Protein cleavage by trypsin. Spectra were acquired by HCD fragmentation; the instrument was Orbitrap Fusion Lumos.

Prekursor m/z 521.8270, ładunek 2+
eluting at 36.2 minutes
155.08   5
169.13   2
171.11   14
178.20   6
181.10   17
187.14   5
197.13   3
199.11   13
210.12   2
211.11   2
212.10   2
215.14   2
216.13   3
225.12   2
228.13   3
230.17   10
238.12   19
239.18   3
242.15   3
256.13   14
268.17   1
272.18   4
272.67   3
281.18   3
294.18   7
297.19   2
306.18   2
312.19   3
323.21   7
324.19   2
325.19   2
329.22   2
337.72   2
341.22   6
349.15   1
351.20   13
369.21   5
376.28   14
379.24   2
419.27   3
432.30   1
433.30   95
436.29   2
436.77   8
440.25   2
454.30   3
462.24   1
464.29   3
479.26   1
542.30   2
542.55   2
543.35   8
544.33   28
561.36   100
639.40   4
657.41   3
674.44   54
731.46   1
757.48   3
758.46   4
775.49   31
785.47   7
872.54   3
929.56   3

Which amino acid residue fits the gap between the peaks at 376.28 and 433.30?
gap=57.02; residue=glycine (G); residue mass=57.02

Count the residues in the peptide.
Residue count: 8.

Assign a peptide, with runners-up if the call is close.
LGPTLQGK[TMT6plex]
P(correct): 0.99
Could also be: none found

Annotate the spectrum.
155.08: internal GP; 171.11: b2; 181.10: internal PT-18; 187.14: internal TL-28; 197.13: internal TL-18; 199.11: internal PT; 215.14: internal TL; 230.17: intact tag; 238.12: internal GPT-18; 242.15: internal LQ; 256.13: internal GPT; 268.17: b3; 294.18: internal PTL-18; 312.19: internal PTL; 337.72: y4^2; 341.22: a4; 351.20: b4-18; 369.21: b4; 376.28: y1; 379.24: y5-18^2; 433.30: y2; 436.77: y6^2; 440.25: internal PTLQ; 464.29: b5-18; 543.35: y3-18; 544.33: y3-17; 561.36: y3; 657.41: y4-17; 674.44: y4; 757.48: y5-18; 758.46: y5-17; 775.49: y5; 872.54: y6; 929.56: y7

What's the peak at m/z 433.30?
At m/z 433.30: y2, corresponding to the last 2 residues (GK), charge 1+.

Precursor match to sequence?
Using the theoretical m/z of 521.8265, one obtains an error of +0.9 ppm.

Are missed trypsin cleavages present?
None.

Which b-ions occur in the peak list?
b2, b3 and b4.